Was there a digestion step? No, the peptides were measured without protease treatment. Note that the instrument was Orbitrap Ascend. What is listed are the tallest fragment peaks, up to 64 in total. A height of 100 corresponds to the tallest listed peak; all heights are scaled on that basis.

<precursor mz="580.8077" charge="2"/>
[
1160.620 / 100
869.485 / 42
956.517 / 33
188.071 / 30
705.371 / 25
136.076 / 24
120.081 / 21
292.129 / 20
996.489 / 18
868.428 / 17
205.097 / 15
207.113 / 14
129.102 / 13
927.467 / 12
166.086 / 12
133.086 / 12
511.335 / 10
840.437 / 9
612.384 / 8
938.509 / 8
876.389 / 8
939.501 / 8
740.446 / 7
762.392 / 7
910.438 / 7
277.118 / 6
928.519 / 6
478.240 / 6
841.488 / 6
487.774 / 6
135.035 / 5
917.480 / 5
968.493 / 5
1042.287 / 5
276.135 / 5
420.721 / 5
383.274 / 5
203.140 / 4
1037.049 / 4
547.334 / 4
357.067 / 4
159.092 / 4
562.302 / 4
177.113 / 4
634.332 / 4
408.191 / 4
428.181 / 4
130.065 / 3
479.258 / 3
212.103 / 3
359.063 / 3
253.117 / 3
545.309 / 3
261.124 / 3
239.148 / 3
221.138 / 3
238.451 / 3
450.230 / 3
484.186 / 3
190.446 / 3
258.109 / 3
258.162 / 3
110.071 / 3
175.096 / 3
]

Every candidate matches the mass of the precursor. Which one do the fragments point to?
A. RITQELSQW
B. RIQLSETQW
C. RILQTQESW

Answer: C
b and y ions matched to peaks: 2 for A, 3 for B and 8 for C.

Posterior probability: 0.99
Peaks accounted for:
mz,ion
159.092,immonium W
205.097,y1
292.129,y2
383.274,b3
511.335,b4
612.384,b5
740.446,b6
841.488,a7
869.485,b7
928.519,a8
938.509,b8-H2O
956.517,b8
Likely also present: AYSRVQYQF, charge 2, m/z 581.29; its peaks: y1 166.086, b4 478.240, b6 705.371, y6 840.437, b7 868.428, y7 927.467, b8 996.489